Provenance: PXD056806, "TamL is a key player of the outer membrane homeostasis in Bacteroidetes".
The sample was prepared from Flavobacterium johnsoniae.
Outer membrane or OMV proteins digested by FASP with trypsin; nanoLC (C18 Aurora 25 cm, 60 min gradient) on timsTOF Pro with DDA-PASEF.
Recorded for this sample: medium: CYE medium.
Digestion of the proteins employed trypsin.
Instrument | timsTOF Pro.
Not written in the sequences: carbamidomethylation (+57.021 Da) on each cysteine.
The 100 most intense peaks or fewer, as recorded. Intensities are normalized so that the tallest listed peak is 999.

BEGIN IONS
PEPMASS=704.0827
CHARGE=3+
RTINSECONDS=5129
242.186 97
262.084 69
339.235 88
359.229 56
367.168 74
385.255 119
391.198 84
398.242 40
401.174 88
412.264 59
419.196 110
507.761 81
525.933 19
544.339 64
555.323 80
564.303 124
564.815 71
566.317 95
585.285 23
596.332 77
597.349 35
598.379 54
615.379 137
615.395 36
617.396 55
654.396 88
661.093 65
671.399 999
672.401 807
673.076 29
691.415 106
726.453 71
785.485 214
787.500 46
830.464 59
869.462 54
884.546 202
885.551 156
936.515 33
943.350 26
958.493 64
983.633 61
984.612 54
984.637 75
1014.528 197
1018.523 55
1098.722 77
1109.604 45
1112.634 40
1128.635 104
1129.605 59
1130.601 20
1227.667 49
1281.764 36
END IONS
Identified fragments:
- 785.485: y9
- 884.546: y10
- 1014.528: b11
- 885.551: y10 M+1
- 615.379: y7
- 419.196: b4
- 391.198: a4
- 984.637: y11 M+1
- 544.339: y6
- 983.633: y11
- 1109.604: b12-H2O
- 1281.764: y15
Best hit: M(ox)GTIPTLVGAGLVVIGAGLGLGK
Chance of being right: 90%
Molecular formula: C95H168N24O27S | Intensity explained: 24% | Cleavages seen: 8 of 22 | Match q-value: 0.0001 | From protein: ATP synthase subunit c (atpE, A0A1B2TZ51) | Observed mass: 2109.226 Da | Residues whose order the peaks leave open: M1-I4, P5-V8, G9-G11, I15-G16, G18-K23